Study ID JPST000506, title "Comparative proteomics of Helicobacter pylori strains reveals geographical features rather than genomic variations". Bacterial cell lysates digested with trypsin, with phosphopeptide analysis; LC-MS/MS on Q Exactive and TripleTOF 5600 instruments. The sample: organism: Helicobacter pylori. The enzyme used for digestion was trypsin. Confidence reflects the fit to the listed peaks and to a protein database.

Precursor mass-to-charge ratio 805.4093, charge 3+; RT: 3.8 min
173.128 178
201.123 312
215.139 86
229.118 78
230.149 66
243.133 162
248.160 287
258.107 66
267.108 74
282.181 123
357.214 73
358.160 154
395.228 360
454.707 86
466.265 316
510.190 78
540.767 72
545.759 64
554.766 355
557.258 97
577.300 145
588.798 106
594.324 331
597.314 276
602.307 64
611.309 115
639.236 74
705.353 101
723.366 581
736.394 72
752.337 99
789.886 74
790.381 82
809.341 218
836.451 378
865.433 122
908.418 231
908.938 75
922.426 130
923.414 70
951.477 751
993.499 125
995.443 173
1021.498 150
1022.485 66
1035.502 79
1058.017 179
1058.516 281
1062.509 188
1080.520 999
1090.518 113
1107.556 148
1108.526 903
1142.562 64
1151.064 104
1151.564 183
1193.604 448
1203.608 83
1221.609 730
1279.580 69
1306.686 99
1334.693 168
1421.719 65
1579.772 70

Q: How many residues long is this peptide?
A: Residues: 21.

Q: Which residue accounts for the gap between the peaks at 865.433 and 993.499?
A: For a gap of 128.066, the match is glutamine (Q), with residue mass 128.059.

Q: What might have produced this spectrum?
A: LSVGIEHEQDLLEDLEQAFTK
Probability: 99%
Competing matches: none in contention

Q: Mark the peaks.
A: 248.160 is y2, 395.228 is y3, 466.265 is y4, 594.324 is y5, 723.366 is y6, 836.451 is y7, 951.477 is y8, 1080.520 is y9, 540.767 is y9^2+, 1193.604 is y10, 1306.686 is y11, 1421.719 is y12, 1058.017 is y18^2+, 1107.556 is y19^2+, 1151.064 is y20^2+, 201.123 is b2, 357.214 is b4, 736.394 is b7, 865.433 is b8, 993.499 is b9, 1108.526 is b10, 554.766 is b10^2+, 1221.609 is b11, 611.309 is b11^2+, 1334.693 is b12, 789.886 is b14^2+, 230.149 is y2-18, 577.300 is y5-17, 705.353 is y6-18, 1062.509 is y9-18, 588.798 is y10-17^2+, 1142.562 is y20-17^2+, 282.181 is b3-18, 1090.518 is b10-18, 545.759 is b10-18^2+, 1203.608 is b11-18, 602.307 is b11-18^2+, 173.128 is a2, 215.139 is int IE-28, 229.118 is int DL, 243.133 is int IE, 258.107 is int EQ, 267.108 is int EH, 358.160 is int LED, 790.381 is b14^2+ 13C, 1058.516 is y18^2+ 13C, 1151.564 is y20^2+ 13C

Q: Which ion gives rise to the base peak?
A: m/z: 1080.520 | Ion: y9 | Description: the last 9 residues (EDLEQAFTK), charge 1+

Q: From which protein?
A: Cystathionine gamma-synthase (HK440_01460, A0AAE7AQM3, Helicobacter pylori), residues 358 to 378; number of other genes with the same peptide: 1.

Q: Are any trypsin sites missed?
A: No, none.

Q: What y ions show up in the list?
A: y2, y3, y4, y5, y6, y7, y8, y9, y10, y11, y12, y18, y19 and y20.